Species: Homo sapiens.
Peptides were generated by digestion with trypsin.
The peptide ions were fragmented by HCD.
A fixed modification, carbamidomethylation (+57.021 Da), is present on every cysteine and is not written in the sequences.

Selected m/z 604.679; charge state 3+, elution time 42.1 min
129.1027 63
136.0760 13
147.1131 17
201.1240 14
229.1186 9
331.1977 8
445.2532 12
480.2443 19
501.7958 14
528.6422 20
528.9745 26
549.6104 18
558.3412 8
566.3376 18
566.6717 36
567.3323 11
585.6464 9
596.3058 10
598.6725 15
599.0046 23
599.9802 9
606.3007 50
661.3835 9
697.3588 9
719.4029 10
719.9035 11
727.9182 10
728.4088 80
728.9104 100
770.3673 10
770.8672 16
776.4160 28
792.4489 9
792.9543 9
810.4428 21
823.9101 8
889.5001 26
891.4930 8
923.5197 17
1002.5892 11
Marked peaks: y1-H2O = 129.1027; y1 = 147.1131; a2 = 201.1240; b2 = 229.1186; y6(2+) = 331.1977; y8(2+) = 445.2532; y9(2+) = 501.7958; y14(3+) = 528.6422; y14(3+) M+1 = 528.9745; y10(2+) = 558.3412; y15(3+) = 566.3376; y15(3+) M+1 = 566.6717; parent-H2O(3+) = 598.6725; parent-NH3(3+) = 599.0046; y6 = 661.3835; b6 = 697.3588; y13-H2O(2+) = 719.4029; y13-H2O(2+) M+1 = 719.9035; y13(2+) = 728.4088; y13(2+) M+1 = 728.9104; y7 = 776.4160; y14(2+) = 792.4489; y14(2+) M+1 = 792.9543; b7 = 810.4428; y8 = 889.5001; b8 = 923.5197; y9 = 1002.5892
Putative IDs:
  DLKPQN(deam)LLIDDKGTIK	more likely than not
  DLKPQ(deam)NLLIDDKGTIK	less likely
Positional isomers that this scan does not fully resolve.
From protein: Cyclin-dependent kinase 1 (CDK1, P06493)
Position in protein: 128-143
Taxon: Homo sapiens
Neutral mass: 1811.015 Da